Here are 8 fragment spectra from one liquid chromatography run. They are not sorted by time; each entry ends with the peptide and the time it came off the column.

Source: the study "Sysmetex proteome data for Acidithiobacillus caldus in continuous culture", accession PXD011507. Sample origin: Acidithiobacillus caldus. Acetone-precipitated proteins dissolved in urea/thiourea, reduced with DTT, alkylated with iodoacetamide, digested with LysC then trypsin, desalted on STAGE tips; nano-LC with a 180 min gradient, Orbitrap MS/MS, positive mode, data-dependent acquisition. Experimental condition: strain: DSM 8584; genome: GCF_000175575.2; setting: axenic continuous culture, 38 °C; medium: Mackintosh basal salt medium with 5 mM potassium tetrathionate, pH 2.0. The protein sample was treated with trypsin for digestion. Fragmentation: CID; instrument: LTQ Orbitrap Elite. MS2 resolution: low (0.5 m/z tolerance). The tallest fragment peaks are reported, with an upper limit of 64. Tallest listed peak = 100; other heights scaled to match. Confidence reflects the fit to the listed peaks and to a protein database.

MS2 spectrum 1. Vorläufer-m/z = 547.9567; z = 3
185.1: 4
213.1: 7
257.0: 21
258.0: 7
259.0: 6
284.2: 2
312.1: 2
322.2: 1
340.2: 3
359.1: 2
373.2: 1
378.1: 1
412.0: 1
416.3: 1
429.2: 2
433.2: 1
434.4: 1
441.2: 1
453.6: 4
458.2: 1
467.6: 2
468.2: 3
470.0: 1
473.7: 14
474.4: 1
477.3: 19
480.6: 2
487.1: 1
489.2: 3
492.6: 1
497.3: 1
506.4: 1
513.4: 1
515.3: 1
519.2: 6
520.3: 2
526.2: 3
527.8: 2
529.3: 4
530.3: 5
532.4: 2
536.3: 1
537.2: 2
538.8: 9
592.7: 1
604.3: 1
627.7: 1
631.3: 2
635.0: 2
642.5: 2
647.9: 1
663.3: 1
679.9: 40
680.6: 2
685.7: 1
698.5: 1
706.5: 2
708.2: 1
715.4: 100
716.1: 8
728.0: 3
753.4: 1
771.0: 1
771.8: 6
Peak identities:
y4 489.2
y10(2+) 679.9
y11(2+) +A 715.4
y11(3+) 477.3
y12(2+) +I 771.8
b2 +VI 213.1
y8-H2O(2+) 529.3
a2 185.1
Putative peptide: VIAPWREWDLNSR
Confidence in the match: confident
Eluted at 58.9 min

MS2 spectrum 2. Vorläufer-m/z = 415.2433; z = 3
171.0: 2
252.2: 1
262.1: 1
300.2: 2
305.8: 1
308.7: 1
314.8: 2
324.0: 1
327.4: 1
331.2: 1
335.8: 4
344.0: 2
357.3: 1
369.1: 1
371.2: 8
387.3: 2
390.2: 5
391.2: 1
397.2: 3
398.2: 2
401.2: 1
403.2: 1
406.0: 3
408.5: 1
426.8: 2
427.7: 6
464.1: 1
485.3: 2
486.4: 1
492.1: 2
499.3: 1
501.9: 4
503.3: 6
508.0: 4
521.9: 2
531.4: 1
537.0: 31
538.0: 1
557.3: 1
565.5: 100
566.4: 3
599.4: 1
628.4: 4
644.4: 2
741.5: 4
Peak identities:
y3 +QSR 390.2
y4 +L 503.3
b6 628.4
b7 +L 741.5
b7(2+) 371.2
b8(2+) +L 427.7
y3 M+1 391.2
Putative peptide: RGEITALLQSR
Confidence in the match: confident
Eluted at 48.4 min

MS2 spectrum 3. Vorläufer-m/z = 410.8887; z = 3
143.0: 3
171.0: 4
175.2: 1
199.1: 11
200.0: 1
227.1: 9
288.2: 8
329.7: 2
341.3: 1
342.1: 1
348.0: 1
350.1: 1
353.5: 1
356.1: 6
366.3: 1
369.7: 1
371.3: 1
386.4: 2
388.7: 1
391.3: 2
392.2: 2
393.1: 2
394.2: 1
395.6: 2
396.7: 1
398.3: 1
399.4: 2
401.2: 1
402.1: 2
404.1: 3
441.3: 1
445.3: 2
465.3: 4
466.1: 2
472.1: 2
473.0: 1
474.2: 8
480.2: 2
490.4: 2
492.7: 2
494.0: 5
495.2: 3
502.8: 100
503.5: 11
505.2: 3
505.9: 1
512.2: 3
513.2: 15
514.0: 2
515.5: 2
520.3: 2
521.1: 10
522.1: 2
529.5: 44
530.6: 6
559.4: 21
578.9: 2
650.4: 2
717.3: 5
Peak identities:
y2 +LR 288.2
y6(2+) 395.6
y7(2+) +V 445.3
y8(2+) +D 502.8
y9(2+) +I 559.4
b2 +II 227.1
a2 199.1
Putative peptide: IIDVYHSDLR
Confidence in the match: confident
Eluted at 39.0 min

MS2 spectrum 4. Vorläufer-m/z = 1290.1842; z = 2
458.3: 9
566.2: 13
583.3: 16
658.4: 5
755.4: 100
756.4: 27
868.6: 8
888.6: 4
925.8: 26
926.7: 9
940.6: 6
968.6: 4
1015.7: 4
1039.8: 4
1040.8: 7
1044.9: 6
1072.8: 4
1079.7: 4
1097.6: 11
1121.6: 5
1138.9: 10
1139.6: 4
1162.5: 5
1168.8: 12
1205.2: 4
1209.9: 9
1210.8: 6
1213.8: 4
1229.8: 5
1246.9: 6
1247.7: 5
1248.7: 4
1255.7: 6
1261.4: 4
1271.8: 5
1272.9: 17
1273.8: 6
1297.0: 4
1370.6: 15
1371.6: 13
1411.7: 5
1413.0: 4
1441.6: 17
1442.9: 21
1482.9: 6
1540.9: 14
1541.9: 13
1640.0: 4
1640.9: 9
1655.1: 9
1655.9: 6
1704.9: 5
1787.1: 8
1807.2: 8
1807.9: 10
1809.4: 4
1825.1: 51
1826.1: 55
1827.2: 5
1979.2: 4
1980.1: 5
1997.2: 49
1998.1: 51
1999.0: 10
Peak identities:
y4 458.3
y6 +SL 658.4
y7 +P 755.4
y8 +L 868.6
y9 +G 925.8
y10 +D 1040.8
y11 +G 1097.6
y12 +A 1168.8
y14 +SD 1370.6
y15 +A 1441.6
y16 +V 1540.9
y17 +V 1640.0
y18 +F 1787.1
y20 +PI 1997.2
y24(2+) 1205.2
b6 583.3
b9 +PIF 940.6
b10 +V 1039.8
b11 +V 1138.9
b12 +A 1209.9
b13 +S 1297.0
b14 +D 1411.7
b15 +A 1482.9
b17 +GD 1655.1
b19 +GL 1825.1
y11-H2O 1079.7
y20-H2O 1979.2
b11-NH3 1121.6
b19-H2O 1807.2
b19-NH3 1807.9
y7 M+1 756.4
y9 M+1 926.7
b12 M+1 1210.8
y14 M+1 1371.6
y16 M+1 1541.9
b17 M+1 1655.9
b19 M+1 1826.1
y20 M+1 1998.1
Putative peptide: AVNANIPIFVVASDAGDGLPSLPDAR
Confidence in the match: confident
Eluted at 76.6 min

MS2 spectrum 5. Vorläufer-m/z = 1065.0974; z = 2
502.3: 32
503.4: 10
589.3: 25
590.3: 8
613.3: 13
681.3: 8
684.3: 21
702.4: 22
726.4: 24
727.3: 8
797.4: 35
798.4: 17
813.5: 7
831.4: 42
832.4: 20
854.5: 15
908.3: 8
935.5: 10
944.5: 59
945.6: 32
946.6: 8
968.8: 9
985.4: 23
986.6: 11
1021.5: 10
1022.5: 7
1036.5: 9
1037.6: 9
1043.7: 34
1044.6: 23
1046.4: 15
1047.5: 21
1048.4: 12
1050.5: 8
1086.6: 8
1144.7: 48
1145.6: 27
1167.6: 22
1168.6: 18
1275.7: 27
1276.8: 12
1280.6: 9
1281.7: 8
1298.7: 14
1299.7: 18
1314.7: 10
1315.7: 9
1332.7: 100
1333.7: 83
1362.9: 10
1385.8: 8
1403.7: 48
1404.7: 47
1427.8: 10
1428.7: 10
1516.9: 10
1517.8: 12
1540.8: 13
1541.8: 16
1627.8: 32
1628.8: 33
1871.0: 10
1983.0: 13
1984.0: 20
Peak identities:
y4 502.3
y5 +S 589.3
y6 +L 702.4
y7 +E 831.4
y8 +L 944.5
y9 +V 1043.7
y10 +T 1144.7
y11 +M 1275.7
y12 +G 1332.7
y13 +A 1403.7
y14 +I 1516.9
b6 613.3
b7 +I 726.4
b8 +A 797.4
b9 +G 854.5
b10 +M 985.4
b11 +T 1086.6
b13 +VL 1298.7
b14 +E 1427.8
b15 +L 1540.8
b16 +S 1627.8
b19 +ELI 1983.0
y6-H2O 684.3
y7-H2O 813.5
y12-H2O 1314.7
y13-H2O 1385.8
b12-H2O 1167.6
b13-H2O 1280.6
y4 M+1 503.4
y5 M+1 590.3
b7 M+1 727.3
b8 M+1 798.4
y7 M+1 832.4
y8 M+1 945.6
b10 M+1 986.6
y9 M+1 1044.6
y10 M+1 1145.6
b12-H2O M+1 1168.6
y11 M+1 1276.8
b13-H2O M+1 1281.7
y12 M+1 1333.7
y13 M+1 1404.7
b14 M+1 1428.7
y14 M+1 1517.8
b16 M+1 1628.8
b19 M+1 1984.0
Putative peptide: AEILDAIAGMTVLELSELIK
Confidence in the match: confident
Eluted at 79.6 min

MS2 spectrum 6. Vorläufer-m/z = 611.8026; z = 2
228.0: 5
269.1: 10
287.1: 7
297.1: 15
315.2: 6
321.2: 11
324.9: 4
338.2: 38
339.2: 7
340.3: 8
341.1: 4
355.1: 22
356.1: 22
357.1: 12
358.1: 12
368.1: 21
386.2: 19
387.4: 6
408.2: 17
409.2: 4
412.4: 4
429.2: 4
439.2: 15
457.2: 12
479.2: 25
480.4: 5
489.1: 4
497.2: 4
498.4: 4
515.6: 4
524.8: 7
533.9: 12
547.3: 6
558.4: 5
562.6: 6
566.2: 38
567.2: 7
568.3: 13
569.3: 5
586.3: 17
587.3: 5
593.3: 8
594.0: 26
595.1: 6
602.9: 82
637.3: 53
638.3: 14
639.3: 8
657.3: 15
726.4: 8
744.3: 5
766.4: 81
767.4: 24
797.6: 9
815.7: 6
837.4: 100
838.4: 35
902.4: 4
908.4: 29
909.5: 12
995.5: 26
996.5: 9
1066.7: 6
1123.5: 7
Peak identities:
y3 +SSK 321.2
y4 +S 408.2
y5 +A 479.2
y6 +S 566.2
y7 +A 637.3
y8 +E 766.4
y9 +A 837.4
y10 +A 908.4
y11 +S 995.5
y12(2+) +A 533.9
y13 +G 1123.5
b3 +VGA 228.0
b4 +S 315.2
b5 +A 386.2
b6 +A 457.2
b7 +E 586.3
b8 +A 657.3
b9 +S 744.3
b11 +AS 902.4
b4-H2O 297.1
b5-H2O 368.1
b6-H2O 439.2
b7-H2O 568.3
b9-H2O 726.4
a4 287.1
a5 358.1
a6 429.2
prec-H2O(2+) 602.9
b5 M+1 387.4
y4 M+1 409.2
y5 M+1 480.4
y6 M+1 567.2
b7-H2O M+1 569.3
b7 M+1 587.3
y7 M+1 638.3
y8 M+1 767.4
y9 M+1 838.4
y10 M+1 909.5
y11 M+1 996.5
Putative peptide: VGASAAEASASSSK
Confidence in the match: confident
Eluted at 21.0 min

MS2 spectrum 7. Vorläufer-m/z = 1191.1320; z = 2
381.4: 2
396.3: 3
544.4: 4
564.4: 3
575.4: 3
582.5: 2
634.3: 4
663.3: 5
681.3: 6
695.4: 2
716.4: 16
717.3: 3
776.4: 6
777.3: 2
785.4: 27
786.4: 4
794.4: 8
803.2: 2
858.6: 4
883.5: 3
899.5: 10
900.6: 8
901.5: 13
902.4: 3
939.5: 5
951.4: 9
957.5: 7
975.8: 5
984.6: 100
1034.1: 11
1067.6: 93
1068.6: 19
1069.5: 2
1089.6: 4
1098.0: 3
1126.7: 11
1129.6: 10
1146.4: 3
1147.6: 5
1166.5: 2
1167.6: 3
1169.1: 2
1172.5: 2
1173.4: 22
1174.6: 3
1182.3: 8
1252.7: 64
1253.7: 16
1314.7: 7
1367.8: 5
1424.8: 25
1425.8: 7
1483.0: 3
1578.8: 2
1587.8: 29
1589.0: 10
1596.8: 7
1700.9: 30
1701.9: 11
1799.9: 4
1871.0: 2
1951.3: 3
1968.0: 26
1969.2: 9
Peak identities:
y5 575.4
y7 +PL 785.4
y8 +N 899.5
y10 +PA 1067.6
y12 +GK 1252.7
y13 +D 1367.8
y14 +G 1424.8
y15 +Y 1587.8
y16 +L 1700.9
y17 +V 1799.9
y18 +A 1871.0
y19 +P 1968.0
y19(2+) 984.6
y20(2+) +V 1034.1
y21(2+) +Q 1098.0
y22(2+) +G 1126.7
b6 582.5
b7 +V 681.3
b8 +L 794.4
b9 +Y 957.5
b11 +GD 1129.6
b13 +GK 1314.7
b16 +PAN 1596.8
b4-H2O 396.3
b6-H2O 564.4
b7-H2O 663.3
b8-H2O 776.4
b9-H2O 939.5
b16-H2O 1578.8
prec-H2O(2+) 1182.3
y7 M+1 786.4
y10 M+1 1068.6
y12 M+1 1253.7
y14 M+1 1425.8
y16 M+1 1701.9
Putative peptide: EGQVPAVLYGDGKPANPLSLEAR
Confidence in the match: confident
Eluted at 55.5 min

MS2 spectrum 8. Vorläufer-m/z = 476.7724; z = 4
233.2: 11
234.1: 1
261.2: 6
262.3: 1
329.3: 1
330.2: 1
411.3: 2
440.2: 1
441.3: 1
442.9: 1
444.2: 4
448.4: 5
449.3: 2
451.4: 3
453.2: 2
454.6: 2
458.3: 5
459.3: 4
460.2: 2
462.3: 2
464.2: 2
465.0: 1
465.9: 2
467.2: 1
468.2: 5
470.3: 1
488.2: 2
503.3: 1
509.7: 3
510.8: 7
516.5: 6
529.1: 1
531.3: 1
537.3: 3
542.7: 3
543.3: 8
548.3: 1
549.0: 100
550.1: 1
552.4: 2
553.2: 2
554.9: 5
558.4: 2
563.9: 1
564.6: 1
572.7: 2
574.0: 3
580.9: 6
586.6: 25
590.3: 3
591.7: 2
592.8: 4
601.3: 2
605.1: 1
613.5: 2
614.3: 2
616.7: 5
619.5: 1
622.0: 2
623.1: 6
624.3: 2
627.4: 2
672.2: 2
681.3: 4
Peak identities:
y10(2+) 574.0
b2 +FL 261.2
a2 233.2
y14(3+) or b9-H2O(2+) 549.0
y15(3+) or b15(3+) 586.6
Putative peptide: FLNQRVEINSSIKVEK
Confidence in the match: confident
Eluted at 84.2 min